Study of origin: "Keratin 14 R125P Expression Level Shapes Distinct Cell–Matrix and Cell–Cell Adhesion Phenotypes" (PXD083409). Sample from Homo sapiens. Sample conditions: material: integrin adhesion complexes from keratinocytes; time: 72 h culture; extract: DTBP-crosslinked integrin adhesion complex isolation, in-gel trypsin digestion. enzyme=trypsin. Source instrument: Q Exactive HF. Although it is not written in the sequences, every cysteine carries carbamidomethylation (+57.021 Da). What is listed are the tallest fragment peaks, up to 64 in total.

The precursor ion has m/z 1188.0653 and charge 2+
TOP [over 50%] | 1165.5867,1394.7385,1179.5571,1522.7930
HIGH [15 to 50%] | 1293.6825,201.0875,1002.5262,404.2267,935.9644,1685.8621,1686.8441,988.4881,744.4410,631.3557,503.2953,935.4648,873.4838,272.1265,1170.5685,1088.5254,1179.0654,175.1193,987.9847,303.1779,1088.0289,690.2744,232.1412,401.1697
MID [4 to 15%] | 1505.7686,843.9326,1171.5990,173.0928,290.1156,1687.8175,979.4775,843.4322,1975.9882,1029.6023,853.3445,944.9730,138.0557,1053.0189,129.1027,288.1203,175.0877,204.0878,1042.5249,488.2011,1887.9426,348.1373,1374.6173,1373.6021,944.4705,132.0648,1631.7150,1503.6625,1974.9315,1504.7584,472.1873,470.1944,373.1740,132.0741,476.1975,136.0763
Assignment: AEAESW[+15.9949]YQTKYEELQVTAGR
P(correct): 90%
PTMs: oxidation on W6
Formula: C104H155N27O37
Share of listed intensity explained: 83%
Cleavages seen: 18 of 19
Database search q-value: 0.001
Neutral mass: 2374.116 Da
Residues whose order the peaks leave open: A1-E2
Fragment ions: {"y10": 1165.59, "y12": 1394.74, "precursor-NH3 2+": 1179.56, "y13": 1522.79, "y11": 1293.68, "b2": 201.09, "y9": 1002.53, "y4": 404.23, "y15-NH3 2+": 935.96, "y14": 1685.86, "y16 2+ 13C": 988.49, "y7": 744.44, "y6": 631.36, "y5": 503.30, "y15-H2O 2+": 935.46, "y8": 873.48, "b3": 272.13, "y18 2+ 13C": 1088.53, "precursor-H2O 2+": 1179.07, "y1": 175.12, "y16 2+": 987.98, "y3": 303.18, "y18 2+": 1088.03, "b6": 690.27, "y2": 232.14, "b4": 401.17, "y13-NH3": 1505.77, "y14 2+ 13C": 843.93, "a2": 173.09, "int. SW[+15.9949]": 290.12, "y16-NH3 2+": 979.48, "y14 2+": 843.43, "b7": 853.34, "y15 2+ 13C": 944.97, "int. AES": 288.12, "b5": 488.20, "y15": 1887.94, "b11 13C": 1374.62, "b11": 1373.60, "y15 2+": 944.47, "b13": 1631.72, "b5-H2O": 470.19, "a4": 373.17, "immonium Y": 136.08}